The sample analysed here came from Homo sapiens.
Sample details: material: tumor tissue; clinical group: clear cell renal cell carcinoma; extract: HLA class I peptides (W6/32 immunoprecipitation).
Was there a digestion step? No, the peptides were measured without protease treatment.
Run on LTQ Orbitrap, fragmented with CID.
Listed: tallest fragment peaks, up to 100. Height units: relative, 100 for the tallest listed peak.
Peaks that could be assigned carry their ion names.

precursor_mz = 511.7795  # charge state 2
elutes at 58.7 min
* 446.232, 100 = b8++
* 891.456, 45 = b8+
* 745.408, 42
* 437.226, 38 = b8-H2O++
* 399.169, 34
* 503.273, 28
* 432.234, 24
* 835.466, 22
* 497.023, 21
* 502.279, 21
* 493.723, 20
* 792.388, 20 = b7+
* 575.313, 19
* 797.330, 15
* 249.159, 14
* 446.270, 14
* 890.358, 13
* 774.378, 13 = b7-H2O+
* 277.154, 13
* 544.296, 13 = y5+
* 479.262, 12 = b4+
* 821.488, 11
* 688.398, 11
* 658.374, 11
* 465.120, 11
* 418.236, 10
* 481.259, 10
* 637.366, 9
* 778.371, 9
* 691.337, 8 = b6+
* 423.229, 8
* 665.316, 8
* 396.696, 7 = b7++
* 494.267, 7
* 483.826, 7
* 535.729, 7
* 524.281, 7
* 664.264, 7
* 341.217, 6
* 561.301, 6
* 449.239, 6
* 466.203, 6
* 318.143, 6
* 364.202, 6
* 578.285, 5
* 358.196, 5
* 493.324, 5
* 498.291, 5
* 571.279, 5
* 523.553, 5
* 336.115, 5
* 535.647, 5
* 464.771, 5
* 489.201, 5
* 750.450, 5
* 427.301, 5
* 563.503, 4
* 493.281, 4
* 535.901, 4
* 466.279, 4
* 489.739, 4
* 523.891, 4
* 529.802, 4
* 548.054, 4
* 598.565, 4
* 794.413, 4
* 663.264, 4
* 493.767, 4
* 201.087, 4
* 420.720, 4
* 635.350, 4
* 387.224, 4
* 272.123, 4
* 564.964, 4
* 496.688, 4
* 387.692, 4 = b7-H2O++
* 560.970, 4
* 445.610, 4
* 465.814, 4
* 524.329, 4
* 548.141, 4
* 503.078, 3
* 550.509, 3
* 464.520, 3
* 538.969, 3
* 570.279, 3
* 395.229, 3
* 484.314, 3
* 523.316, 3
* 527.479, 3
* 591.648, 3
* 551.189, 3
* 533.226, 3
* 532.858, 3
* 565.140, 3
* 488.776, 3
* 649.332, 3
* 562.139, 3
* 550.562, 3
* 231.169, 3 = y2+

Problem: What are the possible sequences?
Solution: LEHVPDTVL (probable)

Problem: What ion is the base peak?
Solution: The ion b8++ gives the peak at m/z 446.232; it corresponds to the first 8 residues (LEHVPDTV), charge 2+.

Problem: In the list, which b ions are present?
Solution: b4, b6, b7 and b8.

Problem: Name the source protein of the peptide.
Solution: F-box/WD repeat-containing protein 8 (FBXW8, Q8N3Y1), residues 205 to 213.

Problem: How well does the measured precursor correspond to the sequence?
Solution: The m/z should be 511.7795 in theory, so the error is 0.0 ppm.